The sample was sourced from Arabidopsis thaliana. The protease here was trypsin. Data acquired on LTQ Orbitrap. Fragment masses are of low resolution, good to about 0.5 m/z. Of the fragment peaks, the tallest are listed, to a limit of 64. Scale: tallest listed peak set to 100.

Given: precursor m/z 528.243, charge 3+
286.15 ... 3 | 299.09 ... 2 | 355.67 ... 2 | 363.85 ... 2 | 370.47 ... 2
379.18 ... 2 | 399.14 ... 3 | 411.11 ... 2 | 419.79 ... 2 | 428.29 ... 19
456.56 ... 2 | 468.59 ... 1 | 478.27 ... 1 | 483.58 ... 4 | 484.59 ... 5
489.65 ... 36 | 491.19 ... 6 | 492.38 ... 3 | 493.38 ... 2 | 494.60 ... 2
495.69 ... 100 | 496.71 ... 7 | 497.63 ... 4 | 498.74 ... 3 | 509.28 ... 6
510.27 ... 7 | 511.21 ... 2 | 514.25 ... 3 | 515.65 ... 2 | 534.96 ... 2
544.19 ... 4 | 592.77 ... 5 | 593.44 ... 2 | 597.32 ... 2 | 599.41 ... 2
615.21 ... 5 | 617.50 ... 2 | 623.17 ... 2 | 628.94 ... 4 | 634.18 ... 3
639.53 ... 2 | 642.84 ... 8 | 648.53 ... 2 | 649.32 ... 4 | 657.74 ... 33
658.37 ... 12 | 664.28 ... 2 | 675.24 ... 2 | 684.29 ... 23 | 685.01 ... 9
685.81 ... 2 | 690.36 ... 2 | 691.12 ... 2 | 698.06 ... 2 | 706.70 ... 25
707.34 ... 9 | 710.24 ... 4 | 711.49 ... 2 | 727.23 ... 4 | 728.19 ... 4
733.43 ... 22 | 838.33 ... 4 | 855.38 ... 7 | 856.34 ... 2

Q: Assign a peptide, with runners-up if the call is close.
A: GLDIDTIQQHYT[Phospho]V
Assignment confidence: confident, 99%

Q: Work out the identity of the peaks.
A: 495.69 [precursor-98^3]; 657.74 [y11-98^2]; 706.70 [y11^2]; 684.29 [b12-98^2]; 733.43 [b12^2]; 428.29 [y6^2]; 642.84 [b11^2]; 855.38 [y6]; 615.21 [b6]; 592.77 [y9^2]; 727.23 [y5]; 649.32 [y10^2]; 514.25 [b5]; 399.14 [b4]; 286.15 [b3]; 379.18 [y6-98^2]; 299.09 [y2]

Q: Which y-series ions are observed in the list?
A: y2, y5, y6, y9, y10 and y11.

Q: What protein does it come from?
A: ATPase 5, plasma membrane-type (AHA5, Q9SJB3), residues 937 to 949 (other genes whose proteins hold it: 8).